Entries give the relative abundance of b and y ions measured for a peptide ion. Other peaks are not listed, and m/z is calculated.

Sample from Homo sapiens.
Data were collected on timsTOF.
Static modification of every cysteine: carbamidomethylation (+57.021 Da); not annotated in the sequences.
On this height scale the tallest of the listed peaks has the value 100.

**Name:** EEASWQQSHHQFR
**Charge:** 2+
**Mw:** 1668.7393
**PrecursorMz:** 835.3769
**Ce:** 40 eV
mass | Height | label
----- | ----- | -----
450.246 | 99 | y3
587.305 | 42 | y4
724.364 | 73 | y5
811.396 | 11 | y6
939.454 | 21 | y7
946.390 | 100 | b8
1067.513 | 45 | y8

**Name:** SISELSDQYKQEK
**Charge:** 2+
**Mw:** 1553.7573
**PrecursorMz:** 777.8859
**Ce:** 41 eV
mass | Height | label
----- | ----- | -----
276.155 | 100 | y2
288.155 | 50 | b3
404.214 | 46 | y3
417.198 | 55 | b4
530.282 | 61 | b5
532.309 | 45 | y4
617.314 | 64 | b6
695.372 | 50 | y5
732.341 | 61 | b7
823.431 | 24 | y6
860.400 | 38 | b8
938.458 | 36 | y7
1025.490 | 25 | y8
1138.574 | 41 | y9
1267.616 | 84 | y10
1354.649 | 32 | y11

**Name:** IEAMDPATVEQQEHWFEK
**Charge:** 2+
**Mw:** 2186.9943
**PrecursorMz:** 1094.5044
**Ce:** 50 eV
mass | Height | label
----- | ----- | -----
276.155 | 74 | y2
314.171 | 51 | b3
423.224 | 59 | y3
560.238 | 59 | b5
609.303 | 48 | y4
746.362 | 50 | y5
875.405 | 79 | y6
928.444 | 100 | b9
1442.647 | 55 | b13
1531.718 | 60 | y12

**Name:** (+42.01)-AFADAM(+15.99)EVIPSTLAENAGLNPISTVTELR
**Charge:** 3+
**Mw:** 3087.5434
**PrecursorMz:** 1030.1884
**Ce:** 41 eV
mass | Height | label
----- | ----- | -----
417.246 | 93 | y3
508.293 | 71 | y9++
518.293 | 61 | y4
565.314 | 39 | y10++
617.362 | 33 | y5
650.367 | 45 | y12++
685.886 | 44 | y13++
718.409 | 50 | y6
805.441 | 41 | y7
807.428 | 15 | y15++
918.525 | 58 | y8
1006.455 | 100 | b9
1015.578 | 59 | y9
1129.621 | 20 | y10
1299.727 | 36 | y12

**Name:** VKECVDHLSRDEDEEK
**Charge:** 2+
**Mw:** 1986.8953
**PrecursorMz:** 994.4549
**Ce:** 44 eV
mass | Height | label
----- | ----- | -----
517.244 | 47 | b4
520.225 | 53 | y4
616.312 | 43 | b5
649.268 | 91 | y5
764.294 | 48 | y6
920.396 | 57 | y7
1372.598 | 100 | y11